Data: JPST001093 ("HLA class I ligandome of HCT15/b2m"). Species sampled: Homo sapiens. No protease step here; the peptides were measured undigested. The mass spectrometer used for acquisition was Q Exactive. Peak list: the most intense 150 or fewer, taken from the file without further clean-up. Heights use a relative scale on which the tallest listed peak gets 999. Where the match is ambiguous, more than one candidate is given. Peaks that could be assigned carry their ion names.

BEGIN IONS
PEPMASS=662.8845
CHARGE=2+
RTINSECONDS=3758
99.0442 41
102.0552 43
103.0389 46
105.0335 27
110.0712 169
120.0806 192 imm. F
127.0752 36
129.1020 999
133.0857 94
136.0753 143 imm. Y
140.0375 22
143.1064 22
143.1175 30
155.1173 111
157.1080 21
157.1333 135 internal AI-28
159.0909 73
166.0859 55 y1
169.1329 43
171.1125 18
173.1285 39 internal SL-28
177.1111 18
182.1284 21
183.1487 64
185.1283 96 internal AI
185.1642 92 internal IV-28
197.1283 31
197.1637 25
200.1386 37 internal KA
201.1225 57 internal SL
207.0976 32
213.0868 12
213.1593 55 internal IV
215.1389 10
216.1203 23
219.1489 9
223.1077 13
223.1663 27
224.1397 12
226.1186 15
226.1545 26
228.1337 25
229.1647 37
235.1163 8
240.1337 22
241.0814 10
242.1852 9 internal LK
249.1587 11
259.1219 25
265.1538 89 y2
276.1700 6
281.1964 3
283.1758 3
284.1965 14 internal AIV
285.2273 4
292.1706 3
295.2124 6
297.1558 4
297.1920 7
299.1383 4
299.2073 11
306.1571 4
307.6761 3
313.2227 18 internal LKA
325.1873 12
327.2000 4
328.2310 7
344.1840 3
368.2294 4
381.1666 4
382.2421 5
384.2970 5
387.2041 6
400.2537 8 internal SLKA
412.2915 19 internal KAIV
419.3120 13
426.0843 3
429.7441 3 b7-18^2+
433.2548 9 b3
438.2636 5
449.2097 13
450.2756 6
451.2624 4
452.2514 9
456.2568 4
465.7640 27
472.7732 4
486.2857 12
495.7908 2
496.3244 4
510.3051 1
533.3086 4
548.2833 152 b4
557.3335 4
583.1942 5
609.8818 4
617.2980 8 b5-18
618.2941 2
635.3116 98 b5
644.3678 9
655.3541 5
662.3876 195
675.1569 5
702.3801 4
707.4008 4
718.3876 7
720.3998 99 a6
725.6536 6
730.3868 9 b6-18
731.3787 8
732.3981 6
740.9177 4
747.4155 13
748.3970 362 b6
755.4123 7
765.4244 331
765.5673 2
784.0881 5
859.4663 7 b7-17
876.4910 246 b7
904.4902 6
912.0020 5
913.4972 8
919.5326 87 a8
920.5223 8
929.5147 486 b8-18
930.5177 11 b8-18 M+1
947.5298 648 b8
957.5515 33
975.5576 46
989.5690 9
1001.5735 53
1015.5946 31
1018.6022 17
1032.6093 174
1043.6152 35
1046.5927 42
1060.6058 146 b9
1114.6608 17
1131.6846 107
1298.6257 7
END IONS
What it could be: {"RYLDSLKAIVF": "99%"}
PTMs: none
Molecular formula: C63H101N15O16
From protein: Centromere protein N (CENPN, Q96H22)
Species: Homo sapiens
Neutral mass: 1323.754 Da